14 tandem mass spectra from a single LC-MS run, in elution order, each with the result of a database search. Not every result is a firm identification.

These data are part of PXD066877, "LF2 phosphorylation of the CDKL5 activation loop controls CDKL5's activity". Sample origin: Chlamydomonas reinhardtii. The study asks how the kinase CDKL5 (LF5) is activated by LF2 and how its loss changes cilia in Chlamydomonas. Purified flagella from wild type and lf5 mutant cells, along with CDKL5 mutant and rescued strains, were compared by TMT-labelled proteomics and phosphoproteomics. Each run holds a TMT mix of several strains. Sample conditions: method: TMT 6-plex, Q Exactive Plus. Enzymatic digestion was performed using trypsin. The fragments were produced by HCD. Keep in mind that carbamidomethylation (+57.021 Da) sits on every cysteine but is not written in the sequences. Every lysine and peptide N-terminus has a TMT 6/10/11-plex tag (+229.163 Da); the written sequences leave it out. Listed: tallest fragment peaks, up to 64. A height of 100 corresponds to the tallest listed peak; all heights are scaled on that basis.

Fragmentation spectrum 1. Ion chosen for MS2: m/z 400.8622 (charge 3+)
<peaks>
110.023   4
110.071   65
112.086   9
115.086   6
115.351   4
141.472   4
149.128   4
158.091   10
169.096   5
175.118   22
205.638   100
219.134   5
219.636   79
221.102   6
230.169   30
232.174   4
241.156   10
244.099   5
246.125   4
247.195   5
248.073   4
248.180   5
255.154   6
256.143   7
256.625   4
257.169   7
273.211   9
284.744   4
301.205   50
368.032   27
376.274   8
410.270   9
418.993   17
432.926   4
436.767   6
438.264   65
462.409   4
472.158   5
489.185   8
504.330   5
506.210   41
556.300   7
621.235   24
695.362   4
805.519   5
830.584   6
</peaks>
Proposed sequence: AHAADCGNR
Confidence: confident, 98%
Intensity explained: 60%
From protein: Cilia- and flagella-associated protein 46 (CFAP46, A8ICS9)
Protein's organism: Chlamydomonas reinhardtii
Order not shown by the fragments: C6-N8
Fragment matches:
110.071 → Imm-H
112.086 → Imm-R-NH3
158.091 → y1-NH3
175.118 → y1
219.636 → b2²⁺
230.169 → tag ion
255.154 → b3²⁺
273.211 → a1
301.205 → b1
410.270 → a2
438.264 → b2
489.185 → y4-NH3
506.210 → y4
621.235 → y5
695.362 → b5

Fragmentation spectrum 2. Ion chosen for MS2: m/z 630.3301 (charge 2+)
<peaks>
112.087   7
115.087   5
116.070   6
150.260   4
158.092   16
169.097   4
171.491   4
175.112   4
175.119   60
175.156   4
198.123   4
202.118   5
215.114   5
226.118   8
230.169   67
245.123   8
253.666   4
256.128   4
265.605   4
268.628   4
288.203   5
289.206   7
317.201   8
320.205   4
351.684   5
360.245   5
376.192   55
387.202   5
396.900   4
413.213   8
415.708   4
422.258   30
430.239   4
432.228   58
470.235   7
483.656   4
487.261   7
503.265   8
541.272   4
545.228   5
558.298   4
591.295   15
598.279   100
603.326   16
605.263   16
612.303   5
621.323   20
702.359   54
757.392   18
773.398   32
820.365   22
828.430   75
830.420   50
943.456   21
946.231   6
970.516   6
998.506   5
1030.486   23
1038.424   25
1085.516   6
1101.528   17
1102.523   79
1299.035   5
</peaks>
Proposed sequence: SDAGAAAGPASR
Confidence: confident, 99%
Intensity explained: 53%
From protein: Uncharacterized protein (CHLRE_01g019900v5, A0A2K3E5Z8)
Protein's organism: Chlamydomonas reinhardtii
Order not shown by the fragments: G4-A6, P9-A10
Fragment matches:
112.087 → Imm-R-NH3
158.092 → y1-NH3
169.097 → PA internal
175.119 → y1
226.118 → AGP internal
230.169 → tag ion
245.123 → y2-NH3
256.128 → PAS internal
289.206 → a1
317.201 → b1
413.213 → y4-NH3
430.239 → y4
432.228 → b2
470.235 → y5-NH3
487.261 → y5
503.265 → b3
541.272 → y6-NH3
558.298 → y6
612.303 → y7-NH3
621.323 → parent-H2O²⁺
702.359 → b6
757.392 → y9
773.398 → b7
828.430 → y10
830.420 → b8
943.456 → y11
970.516 → a10
998.506 → b10

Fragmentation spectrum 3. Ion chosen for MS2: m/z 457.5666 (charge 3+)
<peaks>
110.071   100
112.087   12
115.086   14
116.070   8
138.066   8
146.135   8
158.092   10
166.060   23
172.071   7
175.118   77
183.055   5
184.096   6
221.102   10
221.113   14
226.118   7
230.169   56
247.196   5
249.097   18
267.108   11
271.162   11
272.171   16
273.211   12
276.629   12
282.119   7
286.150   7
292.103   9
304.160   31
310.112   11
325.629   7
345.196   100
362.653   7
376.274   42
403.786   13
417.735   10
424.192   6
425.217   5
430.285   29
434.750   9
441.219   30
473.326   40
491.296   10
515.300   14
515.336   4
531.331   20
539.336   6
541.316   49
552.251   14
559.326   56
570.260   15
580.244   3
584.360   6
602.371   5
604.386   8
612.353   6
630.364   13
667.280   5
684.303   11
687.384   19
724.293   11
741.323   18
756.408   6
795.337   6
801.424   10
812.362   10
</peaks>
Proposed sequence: DLTAGNEHER
Confidence: confident, 99%
Intensity explained: 70%
Order not shown by the fragments: L2-T3
Fragment matches:
110.071 → Imm-H
112.087 → Imm-R-NH3
158.092 → y1-NH3
172.071 → GN internal
175.118 → y1
221.113 → y3²⁺
230.169 → tag ion
249.097 → EH-H2O internal
267.108 → EH internal
276.629 → y4-H2O²⁺
286.150 → y2-H2O
304.160 → y2
345.196 → b1
362.653 → y6-NH3²⁺
424.192 → y3-NH3
430.285 → a2
441.219 → y3
531.331 → a3
541.316 → b3-H2O
552.251 → y4-H2O
559.326 → b3
570.260 → y4
602.371 → a4
612.353 → b4-H2O
630.364 → b4
667.280 → y5-NH3
684.303 → y5
687.384 → b5
724.293 → y6-NH3
741.323 → y6
795.337 → y7-NH3
801.424 → b6
812.362 → y7

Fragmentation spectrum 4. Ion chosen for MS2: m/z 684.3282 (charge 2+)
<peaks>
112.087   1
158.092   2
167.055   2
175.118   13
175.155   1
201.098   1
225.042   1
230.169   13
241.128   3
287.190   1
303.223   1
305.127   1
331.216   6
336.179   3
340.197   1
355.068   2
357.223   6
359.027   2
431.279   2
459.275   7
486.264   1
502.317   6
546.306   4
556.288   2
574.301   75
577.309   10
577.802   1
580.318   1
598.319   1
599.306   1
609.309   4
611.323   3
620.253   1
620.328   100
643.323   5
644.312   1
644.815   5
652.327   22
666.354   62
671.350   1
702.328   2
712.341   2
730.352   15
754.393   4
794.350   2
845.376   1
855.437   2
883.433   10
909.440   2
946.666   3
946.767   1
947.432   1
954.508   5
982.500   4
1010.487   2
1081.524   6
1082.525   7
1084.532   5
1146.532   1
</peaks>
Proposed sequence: TQDPM[Oxidation]EVM[Oxidation]R
Confidence: confident, 99%
Intensity explained: 43%
From protein: cGMP-dependent protein kinase (CHLRE_12g493250v5, A8JDQ7)
Protein's organism: Chlamydomonas reinhardtii
Order not shown by the fragments: M5-E6, V7-M8
Fragment matches:
112.087 → Imm-R-NH3
158.092 → y1-NH3
175.118 → y1
230.169 → tag ion
303.223 → a1
305.127 → y2-NH3
331.216 → b1
357.223 → y3-CH4SO
431.279 → a2
459.275 → b2
486.264 → y4-CH4SO
546.306 → a3
556.288 → b3-H2O
574.301 → b3
652.327 → parent-CH4SO²⁺
671.350 → b4
730.352 → y6-CH4SO
754.393 → b5-CH4SO
794.350 → y6
845.376 → y7-CH4SO
883.433 → b6-CH4SO
947.432 → b6
982.500 → b7-CH4SO

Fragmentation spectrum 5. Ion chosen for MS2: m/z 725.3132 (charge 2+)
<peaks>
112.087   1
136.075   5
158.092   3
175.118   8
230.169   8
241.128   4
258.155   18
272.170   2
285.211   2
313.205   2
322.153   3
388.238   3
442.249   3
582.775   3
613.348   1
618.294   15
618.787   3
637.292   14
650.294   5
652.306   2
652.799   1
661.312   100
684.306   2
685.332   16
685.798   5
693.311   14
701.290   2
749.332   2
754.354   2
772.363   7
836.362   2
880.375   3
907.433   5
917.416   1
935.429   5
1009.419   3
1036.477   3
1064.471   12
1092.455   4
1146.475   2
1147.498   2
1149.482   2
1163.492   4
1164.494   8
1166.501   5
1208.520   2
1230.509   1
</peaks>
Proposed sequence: M[Oxidation]EQDSYEM[Oxidation]R
Confidence: probable, 90%
Intensity explained: 41%
Order not shown by the fragments: M1-D4, Y6-E7
Fragment matches:
112.087 → Imm-R-NH3
136.075 → Imm-Y
158.092 → y1-NH3
175.118 → y1
230.169 → tag ion
258.155 → y2-CH4SO
322.153 → y2
442.249 → b2-CH4SO
637.292 → y5-CH4SO
685.332 → b4-CH4SO
693.311 → parent-CH4SO²⁺
701.290 → y5
749.332 → b4
772.363 → b5-CH4SO
836.362 → b5
880.375 → y7-CH4SO
935.429 → b6-CH4SO
1009.419 → y8-CH4SO
1064.471 → b7-CH4SO

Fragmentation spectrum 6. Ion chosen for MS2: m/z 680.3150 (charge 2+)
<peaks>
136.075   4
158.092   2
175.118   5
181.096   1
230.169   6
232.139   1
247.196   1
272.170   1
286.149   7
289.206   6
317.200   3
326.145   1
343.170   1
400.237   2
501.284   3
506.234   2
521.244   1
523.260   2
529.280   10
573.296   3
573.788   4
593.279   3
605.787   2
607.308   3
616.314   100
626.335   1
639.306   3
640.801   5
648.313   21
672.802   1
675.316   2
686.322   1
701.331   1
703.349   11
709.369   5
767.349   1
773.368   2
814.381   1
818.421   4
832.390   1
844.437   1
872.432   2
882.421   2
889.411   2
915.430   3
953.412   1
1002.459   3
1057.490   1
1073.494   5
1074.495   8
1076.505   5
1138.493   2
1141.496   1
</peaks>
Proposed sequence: SM[Oxidation]EPM[Oxidation]YQGR
Confidence: probable, 90%
Intensity explained: 31%
Order not shown by the fragments: M2-E3, P4-M5, Y6-Q7
Fragment matches:
136.075 → Imm-Y
158.092 → y1-NH3
175.118 → y1
230.169 → tag ion
232.139 → y2
289.206 → a1
317.200 → b1
343.170 → y3-NH3
400.237 → b2-CH4SO
506.234 → y4-NH3
523.260 → y4
529.280 → b3-CH4SO
593.279 → b3
626.335 → b4-CH4SO
648.313 → parent-CH4SO²⁺
703.349 → y6-CH4SO
767.349 → y6
773.368 → b5-CH4SO
832.390 → y7-CH4SO

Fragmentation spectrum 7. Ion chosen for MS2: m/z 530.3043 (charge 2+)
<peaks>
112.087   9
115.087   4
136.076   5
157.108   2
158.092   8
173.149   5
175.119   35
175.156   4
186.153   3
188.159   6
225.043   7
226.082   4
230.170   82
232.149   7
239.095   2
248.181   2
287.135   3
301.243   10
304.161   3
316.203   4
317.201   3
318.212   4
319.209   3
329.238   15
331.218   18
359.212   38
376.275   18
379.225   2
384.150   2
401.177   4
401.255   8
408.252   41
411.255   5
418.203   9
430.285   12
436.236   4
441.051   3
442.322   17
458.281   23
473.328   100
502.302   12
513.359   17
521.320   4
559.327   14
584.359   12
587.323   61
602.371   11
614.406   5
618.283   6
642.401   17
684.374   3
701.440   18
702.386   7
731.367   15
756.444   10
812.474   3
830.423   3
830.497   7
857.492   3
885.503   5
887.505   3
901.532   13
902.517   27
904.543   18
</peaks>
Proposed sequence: VLAENER
Confidence: confident, 99%
Intensity explained: 32%
From protein: Uncharacterized protein (CHLRE_05g243801v5, A0A2K3DSB2)
Protein's organism: Chlamydomonas reinhardtii
Order not shown by the fragments: none
Fragment matches:
112.087 → Imm-R-NH3
157.108 → y1-H2O
158.092 → y1-NH3
175.119 → y1
230.170 → tag ion
287.135 → y2-NH3
301.243 → a1
304.161 → y2
329.238 → b1
401.177 → y3-NH3
418.203 → y3
442.322 → b2
513.359 → b3
614.406 → a4
618.283 → y5
642.401 → b4
731.367 → y6
756.444 → b5

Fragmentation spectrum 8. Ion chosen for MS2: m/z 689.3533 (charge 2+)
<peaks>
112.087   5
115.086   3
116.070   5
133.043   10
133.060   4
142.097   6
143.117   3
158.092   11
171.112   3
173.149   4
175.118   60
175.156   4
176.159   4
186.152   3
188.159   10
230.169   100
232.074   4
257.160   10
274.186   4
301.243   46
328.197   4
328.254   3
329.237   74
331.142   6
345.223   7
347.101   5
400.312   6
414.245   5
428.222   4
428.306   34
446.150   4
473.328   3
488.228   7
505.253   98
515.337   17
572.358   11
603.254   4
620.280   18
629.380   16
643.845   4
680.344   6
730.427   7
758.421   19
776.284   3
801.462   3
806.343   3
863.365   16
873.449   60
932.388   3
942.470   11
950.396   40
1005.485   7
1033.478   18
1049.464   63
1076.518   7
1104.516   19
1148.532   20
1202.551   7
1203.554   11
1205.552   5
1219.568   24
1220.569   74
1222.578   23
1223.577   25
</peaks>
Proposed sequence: VVSGGEDCAVR
Confidence: confident, 99%
Intensity explained: 75%
From protein: Ion transport domain-containing protein (CHLRE_10g434600v5, A0A2K3DA34)
Protein's organism: Chlamydomonas reinhardtii
Order not shown by the fragments: none
Fragment matches:
112.087 → Imm-R-NH3
133.043 → Imm-C(cam)
143.117 → AV-CO internal
158.092 → y1-NH3
171.112 → AV internal
175.118 → y1
230.169 → tag ion
232.074 → CA internal
257.160 → y2-NH3
274.186 → y2
301.243 → a1
328.197 → y3-NH3
329.237 → b1
331.142 → CAV internal
345.223 → y3
347.101 → DCA internal
400.312 → a2
428.306 → b2
488.228 → y4-NH3
505.253 → y4
515.337 → b3
572.358 → b4
603.254 → y5-NH3
620.280 → y5
629.380 → b5
680.344 → parent-H2O²⁺
730.427 → a6
758.421 → b6
806.343 → y7
863.365 → y8
873.449 → b7
932.388 → y9-H2O
950.396 → y9
1005.485 → a8
1033.478 → b8
1049.464 → y10
1076.518 → a9
1104.516 → b9

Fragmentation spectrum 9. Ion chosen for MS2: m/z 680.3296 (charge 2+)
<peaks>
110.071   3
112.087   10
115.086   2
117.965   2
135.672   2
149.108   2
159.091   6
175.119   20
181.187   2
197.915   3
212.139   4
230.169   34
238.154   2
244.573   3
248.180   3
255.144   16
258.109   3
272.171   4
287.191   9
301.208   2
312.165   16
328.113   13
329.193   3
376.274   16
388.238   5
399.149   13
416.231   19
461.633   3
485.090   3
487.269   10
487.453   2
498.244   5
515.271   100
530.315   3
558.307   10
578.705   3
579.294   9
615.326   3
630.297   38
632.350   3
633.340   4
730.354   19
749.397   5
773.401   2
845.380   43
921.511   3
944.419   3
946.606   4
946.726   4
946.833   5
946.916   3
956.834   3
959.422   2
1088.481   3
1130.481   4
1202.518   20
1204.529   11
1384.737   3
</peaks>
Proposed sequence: GEAAGDDWGPR
Confidence: confident, 99%
Intensity explained: 69%
From protein: Uncharacterized protein (CHLRE_14g612250v5, A0A2K3CXB9)
Protein's organism: Chlamydomonas reinhardtii
Order not shown by the fragments: none
Fragment matches:
112.087 → Imm-R-NH3
159.091 → Imm-W
175.119 → y1
230.169 → tag ion
255.144 → y2-NH3
272.171 → y2
287.191 → b1
312.165 → y3-NH3
329.193 → y3
388.238 → a2
416.231 → b2
487.269 → b3
498.244 → y4-NH3
515.271 → y4
530.315 → a4
558.307 → b4
615.326 → b5
630.297 → y5
730.354 → b6
845.380 → b7
944.419 → y9
1088.481 → b9

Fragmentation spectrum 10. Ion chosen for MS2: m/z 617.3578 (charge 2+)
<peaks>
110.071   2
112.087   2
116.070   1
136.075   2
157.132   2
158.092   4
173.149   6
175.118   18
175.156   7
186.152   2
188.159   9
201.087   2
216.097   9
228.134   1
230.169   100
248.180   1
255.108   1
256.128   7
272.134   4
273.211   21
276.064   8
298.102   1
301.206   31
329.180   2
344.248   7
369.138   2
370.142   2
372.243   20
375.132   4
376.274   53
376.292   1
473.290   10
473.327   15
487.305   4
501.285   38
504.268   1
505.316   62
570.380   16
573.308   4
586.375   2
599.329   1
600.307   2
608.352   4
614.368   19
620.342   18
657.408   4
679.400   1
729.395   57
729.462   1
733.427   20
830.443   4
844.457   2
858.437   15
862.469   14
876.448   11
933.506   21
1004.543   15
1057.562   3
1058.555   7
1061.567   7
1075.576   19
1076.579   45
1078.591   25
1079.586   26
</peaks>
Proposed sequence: AAELDEK
Confidence: likely, 70%
Lower-ranked matches: AAEIDEK (unlikely, 30%)
Fragment matches, taking the likeliest candidate:
201.087 → AE internal
230.169 → tag ion
273.211 → a1
301.206 → b1
344.248 → a2
372.243 → b2
376.274 → y1
473.290 → a3
487.305 → y2-H2O
501.285 → b3
505.316 → y2
586.375 → a4
608.352 → parent-H2O²⁺
614.368 → b4
620.342 → y3
729.395 → b5
733.427 → y4
830.443 → a6
844.457 → y5-H2O
858.437 → b6
862.469 → y5
933.506 → y6

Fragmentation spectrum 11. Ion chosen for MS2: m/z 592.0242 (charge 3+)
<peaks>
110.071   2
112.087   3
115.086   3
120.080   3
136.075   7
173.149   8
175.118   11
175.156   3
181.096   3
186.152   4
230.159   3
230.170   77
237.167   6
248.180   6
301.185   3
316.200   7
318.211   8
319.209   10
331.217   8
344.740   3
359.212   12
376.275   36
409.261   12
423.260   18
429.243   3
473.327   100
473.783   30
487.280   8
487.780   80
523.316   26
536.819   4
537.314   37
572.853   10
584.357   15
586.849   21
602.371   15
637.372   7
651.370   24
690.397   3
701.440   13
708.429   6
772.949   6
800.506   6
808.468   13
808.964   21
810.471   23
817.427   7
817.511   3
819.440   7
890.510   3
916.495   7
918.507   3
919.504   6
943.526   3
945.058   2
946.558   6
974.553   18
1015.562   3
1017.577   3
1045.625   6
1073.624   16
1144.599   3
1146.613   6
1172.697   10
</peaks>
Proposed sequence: EKEEVVEPK
Confidence: confident, 99%
Intensity explained: 63%
From protein: AAA+ ATPase domain-containing protein (CHLRE_02g107350v5, A0A2K3E2Q0)
Protein's organism: Chlamydomonas reinhardtii
Order not shown by the fragments: K2-E3
Fragment matches:
230.170 → tag ion
237.167 → y2²⁺
331.217 → a1
359.212 → b1
376.275 → y1
423.260 → b3²⁺
473.327 → y2
487.780 → b4²⁺
537.314 → b5²⁺
584.357 → y3-H2O
586.849 → b6²⁺
602.371 → y3
651.370 → b7²⁺
701.440 → y4
708.429 → y8²⁺
800.506 → y5
817.511 → a3
946.558 → a4
974.553 → b4
1045.625 → a5
1073.624 → b5
1172.697 → b6

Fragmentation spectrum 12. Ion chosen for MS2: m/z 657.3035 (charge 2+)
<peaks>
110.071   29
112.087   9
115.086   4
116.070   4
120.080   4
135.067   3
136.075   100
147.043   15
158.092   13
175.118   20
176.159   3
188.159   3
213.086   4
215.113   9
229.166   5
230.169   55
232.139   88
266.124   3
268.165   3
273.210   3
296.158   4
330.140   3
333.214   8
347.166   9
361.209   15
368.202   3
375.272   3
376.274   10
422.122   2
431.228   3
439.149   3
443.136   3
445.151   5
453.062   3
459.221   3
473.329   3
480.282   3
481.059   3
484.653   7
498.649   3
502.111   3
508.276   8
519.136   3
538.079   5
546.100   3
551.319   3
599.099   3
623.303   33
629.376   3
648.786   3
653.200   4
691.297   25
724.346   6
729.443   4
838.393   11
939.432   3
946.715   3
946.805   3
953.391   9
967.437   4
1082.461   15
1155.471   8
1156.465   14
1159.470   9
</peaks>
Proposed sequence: MFDTNEDGR
Confidence: confident, 99%
Intensity explained: 53%
From protein: Uncharacterized protein (CHLRE_17g718750v5, A0A2K3CQ70)
Protein's organism: Chlamydomonas reinhardtii
Order not shown by the fragments: none
Fragment matches:
112.087 → Imm-R-NH3
120.080 → Imm-F
158.092 → y1-NH3
175.118 → y1
215.113 → y2-NH3
230.169 → tag ion
232.139 → y2
330.140 → y3-NH3
333.214 → a1
347.166 → y3
361.209 → b1
480.282 → a2
508.276 → b2
623.303 → b3
648.786 → parent-NH3²⁺
691.297 → y6
724.346 → b4
838.393 → b5
953.391 → y8
967.437 → b6
1082.461 → b7

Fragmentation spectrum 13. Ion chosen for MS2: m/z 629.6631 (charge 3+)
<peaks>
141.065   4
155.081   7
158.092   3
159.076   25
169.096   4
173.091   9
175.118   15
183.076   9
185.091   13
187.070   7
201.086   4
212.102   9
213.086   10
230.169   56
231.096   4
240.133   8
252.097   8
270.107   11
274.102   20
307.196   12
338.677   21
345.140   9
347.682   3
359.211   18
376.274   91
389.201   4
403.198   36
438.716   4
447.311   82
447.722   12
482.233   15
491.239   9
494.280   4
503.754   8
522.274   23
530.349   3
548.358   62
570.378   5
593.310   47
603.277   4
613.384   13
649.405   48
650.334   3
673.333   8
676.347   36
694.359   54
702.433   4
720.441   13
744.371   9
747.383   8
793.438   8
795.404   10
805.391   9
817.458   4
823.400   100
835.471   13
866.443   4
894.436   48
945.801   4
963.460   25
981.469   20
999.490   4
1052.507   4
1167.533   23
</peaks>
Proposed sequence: EYATEASADATTAK
Confidence: confident, 99%
Intensity explained: 78%
From protein: IST1-like protein (CHLRE_10g435400v5, A0A2K3DA55)
Protein's organism: Chlamydomonas reinhardtii
Order not shown by the fragments: none
Fragment matches:
141.065 → AS-H2O internal
155.081 → AT-H2O internal
159.076 → AS internal
173.091 → AT internal
183.076 → EA-H2O internal
187.070 → AD internal
201.086 → EA internal
213.086 → TE-H2O internal
230.169 → tag ion
231.096 → TE internal
274.102 → SAD internal
345.140 → ASAD internal
359.211 → b1
376.274 → y1
447.311 → y2
494.280 → a2
522.274 → b2
530.349 → y3-H2O
548.358 → y3
593.310 → b3
649.405 → y4
676.347 → b4-H2O
694.359 → b4
702.433 → y5-H2O
720.441 → y5
795.404 → a5
805.391 → b5-H2O
817.458 → y6-H2O
823.400 → b5
835.471 → y6
866.443 → a6
894.436 → b6
963.460 → b7-H2O
981.469 → b7
1052.507 → b8
1167.533 → b9

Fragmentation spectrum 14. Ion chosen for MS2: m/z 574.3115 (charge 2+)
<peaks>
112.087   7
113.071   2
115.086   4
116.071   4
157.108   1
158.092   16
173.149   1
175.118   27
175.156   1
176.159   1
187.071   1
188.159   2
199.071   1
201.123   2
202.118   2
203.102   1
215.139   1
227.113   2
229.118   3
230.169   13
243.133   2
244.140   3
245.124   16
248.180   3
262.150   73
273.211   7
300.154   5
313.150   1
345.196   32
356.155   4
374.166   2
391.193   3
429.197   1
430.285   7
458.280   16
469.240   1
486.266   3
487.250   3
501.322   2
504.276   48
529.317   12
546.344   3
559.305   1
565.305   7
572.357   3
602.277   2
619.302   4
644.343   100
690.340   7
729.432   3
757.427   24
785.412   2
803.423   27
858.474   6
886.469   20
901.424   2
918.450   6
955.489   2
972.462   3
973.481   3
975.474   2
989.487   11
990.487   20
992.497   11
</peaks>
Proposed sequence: DIADLESR
Confidence: confident, 99%
Intensity explained: 83%
Order not shown by the fragments: none
Fragment matches:
112.087 → Imm-R-NH3
157.108 → y1-H2O
158.092 → y1-NH3
175.118 → y1
187.071 → AD internal
201.123 → DL-CO internal
215.139 → LE-CO internal
229.118 → DL internal
230.169 → tag ion
243.133 → LE internal
244.140 → y2-H2O
245.124 → y2-NH3
262.150 → y2
300.154 → IAD internal
345.196 → b1
374.166 → y3-NH3
391.193 → y3
429.197 → ADLE internal
430.285 → a2
458.280 → b2
486.266 → y4-H2O
487.250 → y4-NH3
501.322 → a3
504.276 → y4
529.317 → b3
565.305 → parent-H2O²⁺
602.277 → y5-NH3
619.302 → y5
644.343 → b4
690.340 → y6
729.432 → a5
757.427 → b5
785.412 → y7-H2O
803.423 → y7
858.474 → a6
886.469 → b6
955.489 → b7-H2O